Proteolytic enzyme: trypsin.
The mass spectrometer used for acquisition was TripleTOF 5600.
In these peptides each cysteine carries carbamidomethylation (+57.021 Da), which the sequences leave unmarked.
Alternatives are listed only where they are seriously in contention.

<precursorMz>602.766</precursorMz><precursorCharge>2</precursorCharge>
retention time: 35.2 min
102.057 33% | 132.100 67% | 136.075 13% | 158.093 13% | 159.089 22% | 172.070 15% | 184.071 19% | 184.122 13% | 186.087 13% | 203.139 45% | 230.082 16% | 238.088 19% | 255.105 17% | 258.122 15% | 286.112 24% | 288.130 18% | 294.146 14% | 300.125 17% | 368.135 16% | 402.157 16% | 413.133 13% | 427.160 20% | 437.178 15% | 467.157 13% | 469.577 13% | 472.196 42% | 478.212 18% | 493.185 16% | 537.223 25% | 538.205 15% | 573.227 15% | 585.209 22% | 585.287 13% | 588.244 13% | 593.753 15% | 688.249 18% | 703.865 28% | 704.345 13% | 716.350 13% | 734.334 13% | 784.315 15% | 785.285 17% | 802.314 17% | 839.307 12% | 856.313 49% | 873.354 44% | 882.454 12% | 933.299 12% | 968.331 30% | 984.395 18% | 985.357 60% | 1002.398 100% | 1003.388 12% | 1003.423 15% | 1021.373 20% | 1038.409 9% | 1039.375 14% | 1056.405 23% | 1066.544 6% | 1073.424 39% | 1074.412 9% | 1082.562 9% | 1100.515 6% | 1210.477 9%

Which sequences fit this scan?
{"NGNWTDNAEAL": "high, 99%"}

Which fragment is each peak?
ion	m/z
y1	132.100
int. NA-CO	158.093
imm(W)	159.089
b2	172.070
int. NA	186.087
y2	203.139
a3	258.122
b3	286.112
b4	472.196
p-H2O^2+	593.753
b7-H2O	784.315
b7-NH3	785.285
b7	802.314
b8-NH3	856.313
b8	873.354
b9-H2O	984.395
b9-NH3	985.357
b9	1002.398
b10-NH3	1056.405
b10	1073.424

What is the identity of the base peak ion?
At m/z 1002.398 the ion is b9, which denotes the first 9 residues (NGNWTDNAE), charge 1+.

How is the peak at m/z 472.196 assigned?
mz=472.196; ion=b4; description=the first 4 residues (NGNW), charge 1+

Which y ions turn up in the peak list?
y1 and y2.

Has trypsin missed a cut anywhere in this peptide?
Missed cleavages: none.